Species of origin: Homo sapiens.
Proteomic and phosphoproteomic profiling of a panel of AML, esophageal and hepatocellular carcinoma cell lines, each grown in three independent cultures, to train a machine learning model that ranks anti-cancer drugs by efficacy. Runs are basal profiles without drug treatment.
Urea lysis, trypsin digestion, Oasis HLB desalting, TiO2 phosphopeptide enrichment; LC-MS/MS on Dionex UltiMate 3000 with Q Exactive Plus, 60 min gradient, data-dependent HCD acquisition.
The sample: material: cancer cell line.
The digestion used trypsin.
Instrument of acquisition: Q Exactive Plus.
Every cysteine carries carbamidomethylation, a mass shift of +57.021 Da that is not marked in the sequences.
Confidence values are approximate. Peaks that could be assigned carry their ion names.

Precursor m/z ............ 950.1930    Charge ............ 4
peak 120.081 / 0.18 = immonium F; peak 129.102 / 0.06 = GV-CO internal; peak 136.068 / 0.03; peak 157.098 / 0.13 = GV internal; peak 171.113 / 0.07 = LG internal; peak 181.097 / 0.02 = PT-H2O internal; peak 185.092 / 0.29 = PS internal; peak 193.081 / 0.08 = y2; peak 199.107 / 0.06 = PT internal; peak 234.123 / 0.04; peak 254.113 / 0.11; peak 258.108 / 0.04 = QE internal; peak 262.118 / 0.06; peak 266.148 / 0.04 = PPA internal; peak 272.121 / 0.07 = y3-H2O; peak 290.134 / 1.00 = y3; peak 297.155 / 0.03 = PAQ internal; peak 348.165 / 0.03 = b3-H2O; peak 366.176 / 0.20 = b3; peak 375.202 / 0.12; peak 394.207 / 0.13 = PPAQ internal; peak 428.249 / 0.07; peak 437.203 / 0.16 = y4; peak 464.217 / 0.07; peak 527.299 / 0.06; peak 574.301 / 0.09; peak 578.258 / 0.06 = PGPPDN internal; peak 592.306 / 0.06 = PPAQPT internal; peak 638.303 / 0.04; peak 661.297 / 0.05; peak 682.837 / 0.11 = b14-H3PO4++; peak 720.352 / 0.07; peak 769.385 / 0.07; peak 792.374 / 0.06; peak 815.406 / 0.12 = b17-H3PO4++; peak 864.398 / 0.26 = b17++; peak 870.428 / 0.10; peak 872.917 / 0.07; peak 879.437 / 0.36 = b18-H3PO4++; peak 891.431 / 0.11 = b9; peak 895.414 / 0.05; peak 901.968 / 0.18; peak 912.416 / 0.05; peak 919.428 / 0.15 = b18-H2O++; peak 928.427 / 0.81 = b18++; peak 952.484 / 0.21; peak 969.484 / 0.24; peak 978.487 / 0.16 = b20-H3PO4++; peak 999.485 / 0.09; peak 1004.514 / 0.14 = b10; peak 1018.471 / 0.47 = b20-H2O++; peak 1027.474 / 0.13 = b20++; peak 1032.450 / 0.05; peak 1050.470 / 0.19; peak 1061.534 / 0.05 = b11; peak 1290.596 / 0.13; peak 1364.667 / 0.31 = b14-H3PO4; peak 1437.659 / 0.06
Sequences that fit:
- VEHPNGTGVLGPHS[+79.9663]PPAQPTPGPPDNTLQETGTFPSS (prob. 90%)
Molecular formula: C162H246N45O59P
Calculated mass: 3796.7370 Da
Error: +1.5 ppm
Explained intensity: 72%
Protein match: tRNA (uracil-5-)-methyltransferase homolog A (TRMT2A, Q8IZ69)
Neutral mass: 3796.743 Da
Stretches of unproven order: V1-H3, P4-V9, P12-A17, P19-T20, P21-T33